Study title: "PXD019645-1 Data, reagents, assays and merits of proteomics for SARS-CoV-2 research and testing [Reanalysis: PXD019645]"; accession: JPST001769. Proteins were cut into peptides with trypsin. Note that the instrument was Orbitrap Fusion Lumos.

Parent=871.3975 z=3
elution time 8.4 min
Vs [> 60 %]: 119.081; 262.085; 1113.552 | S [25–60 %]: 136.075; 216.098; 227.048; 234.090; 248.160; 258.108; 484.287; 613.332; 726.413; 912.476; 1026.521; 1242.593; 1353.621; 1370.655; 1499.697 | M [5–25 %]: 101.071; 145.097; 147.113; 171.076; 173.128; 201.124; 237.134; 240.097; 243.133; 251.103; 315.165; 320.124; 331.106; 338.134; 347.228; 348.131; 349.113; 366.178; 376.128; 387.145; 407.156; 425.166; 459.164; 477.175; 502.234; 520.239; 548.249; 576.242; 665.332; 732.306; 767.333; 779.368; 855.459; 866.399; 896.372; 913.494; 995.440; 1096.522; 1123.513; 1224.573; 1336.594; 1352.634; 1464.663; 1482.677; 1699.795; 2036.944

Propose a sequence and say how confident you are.
TC[Carbamidomethyl]SQVSSYSLEQESNGEIEHVTK, 99%

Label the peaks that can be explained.
Imm-Q = 101.071 | Imm-Y = 136.075 | y1 = 147.113 | int. SL-CO = 173.128 | int. SL = 201.124 | int. SQ = 216.098 | a2 = 234.090 | int. HV = 237.134 | int. EQ-H2O = 240.097 | int. LE = 243.133 | y2 = 248.160 | int. SY = 251.103 | int. EQ = 258.108 | b2 = 262.085 | int. SQV = 315.165 | int. SSY-H2O = 320.124 | b3-H2O = 331.106 | int. SSY = 338.134 | y3 = 347.228 | b3 = 349.113 | int. EHV = 366.178 | int. C[Carbamidomethyl]SQ = 376.128 | int. SSYS = 425.166 | b4-H2O = 459.164 | b4 = 477.175 | y4 = 484.287 | a5 = 548.249 | b5 = 576.242 | y5 = 613.332 | y6 = 726.413 | y7 = 855.459 | y8 = 912.476 | y9 = 1026.521 | y10-NH3 = 1096.522 | y10 = 1113.552 | y11-H2O = 1224.573 | y11 = 1242.593 | y12-H2O = 1352.634 | y12-NH3 = 1353.621 | y12 = 1370.655 | y13-NH3 = 1482.677 | y13 = 1499.697 | y18 = 2036.944

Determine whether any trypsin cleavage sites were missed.
None.

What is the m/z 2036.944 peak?
The peak at m/z 2036.944 is assigned to y18, which represents the last 18 residues (SSYSLEQESNGEIEHVTK), charge 1+.

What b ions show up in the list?
b2, b3, b4 and b5.

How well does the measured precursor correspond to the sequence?
Using the theoretical m/z of 871.3975, one obtains an error of 0.0 ppm.